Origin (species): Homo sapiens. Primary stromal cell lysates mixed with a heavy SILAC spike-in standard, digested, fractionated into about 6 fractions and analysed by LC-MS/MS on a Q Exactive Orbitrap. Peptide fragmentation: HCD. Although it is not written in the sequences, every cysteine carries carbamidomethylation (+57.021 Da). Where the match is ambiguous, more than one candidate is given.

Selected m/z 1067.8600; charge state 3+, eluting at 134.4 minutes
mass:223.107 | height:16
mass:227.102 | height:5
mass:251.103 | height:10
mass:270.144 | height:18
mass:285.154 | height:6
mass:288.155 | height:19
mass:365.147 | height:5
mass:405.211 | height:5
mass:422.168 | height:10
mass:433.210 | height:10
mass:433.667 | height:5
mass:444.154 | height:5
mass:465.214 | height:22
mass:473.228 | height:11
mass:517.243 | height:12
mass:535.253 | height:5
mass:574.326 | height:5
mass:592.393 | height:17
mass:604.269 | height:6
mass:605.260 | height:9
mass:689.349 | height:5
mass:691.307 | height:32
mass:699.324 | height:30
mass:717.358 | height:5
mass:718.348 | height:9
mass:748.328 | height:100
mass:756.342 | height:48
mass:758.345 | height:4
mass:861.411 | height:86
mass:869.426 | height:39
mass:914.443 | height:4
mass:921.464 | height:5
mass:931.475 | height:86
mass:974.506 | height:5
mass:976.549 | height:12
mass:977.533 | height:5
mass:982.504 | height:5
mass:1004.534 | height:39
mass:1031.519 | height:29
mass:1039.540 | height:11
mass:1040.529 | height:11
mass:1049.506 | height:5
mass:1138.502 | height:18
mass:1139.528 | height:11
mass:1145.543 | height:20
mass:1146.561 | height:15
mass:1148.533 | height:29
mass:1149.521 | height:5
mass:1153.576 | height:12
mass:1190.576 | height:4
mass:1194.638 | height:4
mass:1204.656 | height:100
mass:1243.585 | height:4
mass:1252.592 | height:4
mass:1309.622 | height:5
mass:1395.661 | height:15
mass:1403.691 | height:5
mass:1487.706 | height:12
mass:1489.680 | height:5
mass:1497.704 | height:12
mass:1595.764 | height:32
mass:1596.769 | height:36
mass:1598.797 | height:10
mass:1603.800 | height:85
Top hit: [+43.0058]-EEYVCRLLLCARTVSYNGILGPECGTK 0.90
PTMs: carbamylation on the N-terminus; Chemical formula: C136H221N39O44S3; Theoretical neutral mass: 3200.5417 Da; Precursor mass error: +5.1 ppm; Backbone bonds with an ion: 9 of 26; Protein match: Protein-glutamine gamma-glutamyltransferase 2 (TGM2, P21980); Organism: Homo sapiens; Observed mass: 3200.558 Da
Peak assignments: [(465.214, "y4"), (691.307, "y6"), (748.328, "y7"), (861.411, "y8"), (974.506, "y9"), (1031.519, "y10"), (1145.543, "y11"), (1395.661, "y13"), (1595.764, "y15"), (288.155, "y3-NH3"), (285.154, "NGI internal"), (365.147, "SYN internal"), (422.168, "SYNG internal"), (444.154, "GPEC internal"), (1596.769, "y15 isotope")]